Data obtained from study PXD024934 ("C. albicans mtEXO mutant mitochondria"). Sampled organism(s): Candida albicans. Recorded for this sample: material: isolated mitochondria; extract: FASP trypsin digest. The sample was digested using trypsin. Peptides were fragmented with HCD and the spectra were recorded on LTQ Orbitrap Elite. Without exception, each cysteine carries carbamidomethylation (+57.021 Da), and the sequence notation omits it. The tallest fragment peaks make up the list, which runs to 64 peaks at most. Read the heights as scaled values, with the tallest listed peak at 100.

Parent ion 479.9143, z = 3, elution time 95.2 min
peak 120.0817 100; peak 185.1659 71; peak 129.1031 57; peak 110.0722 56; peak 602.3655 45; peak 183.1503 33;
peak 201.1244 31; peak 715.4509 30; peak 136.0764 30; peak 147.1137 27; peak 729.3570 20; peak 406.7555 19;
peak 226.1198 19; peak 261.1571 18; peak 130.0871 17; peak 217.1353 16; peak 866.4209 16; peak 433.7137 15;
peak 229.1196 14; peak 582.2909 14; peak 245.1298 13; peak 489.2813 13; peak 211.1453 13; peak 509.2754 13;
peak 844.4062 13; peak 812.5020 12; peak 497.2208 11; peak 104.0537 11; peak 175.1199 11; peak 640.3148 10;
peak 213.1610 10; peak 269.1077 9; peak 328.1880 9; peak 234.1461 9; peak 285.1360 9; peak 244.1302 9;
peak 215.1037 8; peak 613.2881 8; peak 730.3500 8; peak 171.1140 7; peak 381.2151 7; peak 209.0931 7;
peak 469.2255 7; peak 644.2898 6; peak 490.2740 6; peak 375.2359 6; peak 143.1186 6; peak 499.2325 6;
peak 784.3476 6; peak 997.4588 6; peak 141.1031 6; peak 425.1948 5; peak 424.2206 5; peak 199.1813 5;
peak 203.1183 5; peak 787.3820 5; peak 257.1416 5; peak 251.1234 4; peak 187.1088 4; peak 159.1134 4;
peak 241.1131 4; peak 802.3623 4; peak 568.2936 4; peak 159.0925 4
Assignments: 120.0817 (imm F); 185.1659 (a_2); 129.1031 (y_1-H2O); 110.0722 (imm H); 201.1244 (internal DL-CO); 136.0764 (imm Y); 147.1137 (y_1); 729.3570 (y_6); 261.1571 (y_2); 130.0871 (y_1-NH3); 866.4209 (y_7); 433.7137 (y_7++); 229.1196 (internal DL); 582.2909 (y_5); 497.2208 (internal DLMH); 104.0537 (imm M); 213.1610 (b_2); 269.1077 (internal MH); 328.1880 (b_3); 285.1360 (internal HF); 244.1302 (y_2-NH3); 215.1037 (internal VD); 613.2881 (y_10++); 499.2325 (y_8++); 997.4588 (y_8); 425.1948 (y_7-NH3++); 424.2206 (y_3); 257.1416 (internal HF-CO); 187.1088 (internal VD-CO); 241.1131 (internal MH-CO)
ID: LVDLMHFGTYNK [99%]
Formula: C66H100N16O18S
Calculated monoisotopic mass: 1436.7122 Da
Precursor mass error: +6.1 ppm
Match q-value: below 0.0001
Protein: 3-keto-steroid reductase ERG27 (ERG27, Q5A888)
Location: 211-222
Organism: Candida albicans
Neutral mass: 1436.721 Da
Stretches of unproven order: L1-V2, G8-T9
Apparently also in the isolation window: LGFMGAFSK, charge 2, m/z 479.25; its peaks: 171.1140 (b_2); 234.1461 (y_2); 381.2151 (y_3); 509.2754 (y_5); 640.3148 (y_6); 787.3820 (y_7); 844.4062 (y_8)